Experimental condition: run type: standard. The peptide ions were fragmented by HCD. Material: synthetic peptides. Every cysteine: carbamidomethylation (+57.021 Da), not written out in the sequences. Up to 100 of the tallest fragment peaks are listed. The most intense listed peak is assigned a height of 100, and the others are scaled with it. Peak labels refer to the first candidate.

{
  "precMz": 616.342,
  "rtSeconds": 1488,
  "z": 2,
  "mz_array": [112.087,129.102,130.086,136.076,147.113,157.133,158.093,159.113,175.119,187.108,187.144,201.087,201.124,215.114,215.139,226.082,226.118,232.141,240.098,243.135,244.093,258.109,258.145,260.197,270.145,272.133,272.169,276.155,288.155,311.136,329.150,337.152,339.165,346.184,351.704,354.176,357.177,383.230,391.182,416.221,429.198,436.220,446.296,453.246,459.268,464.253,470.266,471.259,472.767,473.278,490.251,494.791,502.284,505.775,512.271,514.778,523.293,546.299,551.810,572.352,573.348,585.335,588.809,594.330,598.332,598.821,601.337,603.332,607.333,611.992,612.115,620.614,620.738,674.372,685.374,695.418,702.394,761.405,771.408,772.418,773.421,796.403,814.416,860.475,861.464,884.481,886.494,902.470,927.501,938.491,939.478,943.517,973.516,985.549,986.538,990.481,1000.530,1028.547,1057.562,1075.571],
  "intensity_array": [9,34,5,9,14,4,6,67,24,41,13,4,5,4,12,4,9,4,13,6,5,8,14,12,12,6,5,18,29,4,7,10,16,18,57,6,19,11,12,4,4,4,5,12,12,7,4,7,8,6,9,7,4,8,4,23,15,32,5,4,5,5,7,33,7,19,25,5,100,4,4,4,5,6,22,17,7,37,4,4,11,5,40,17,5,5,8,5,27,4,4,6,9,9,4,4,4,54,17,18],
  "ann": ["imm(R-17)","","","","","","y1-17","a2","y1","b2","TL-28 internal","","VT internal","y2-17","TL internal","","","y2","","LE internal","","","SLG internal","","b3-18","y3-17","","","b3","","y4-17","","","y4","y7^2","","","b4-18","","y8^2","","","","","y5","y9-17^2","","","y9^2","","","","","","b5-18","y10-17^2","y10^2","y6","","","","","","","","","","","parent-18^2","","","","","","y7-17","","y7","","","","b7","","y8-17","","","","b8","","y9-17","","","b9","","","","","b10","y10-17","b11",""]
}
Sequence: SVTLERSLGGGR
Conf.: high
Bonds covered: 10 of 11
Residues the ladder does not order: S1-V2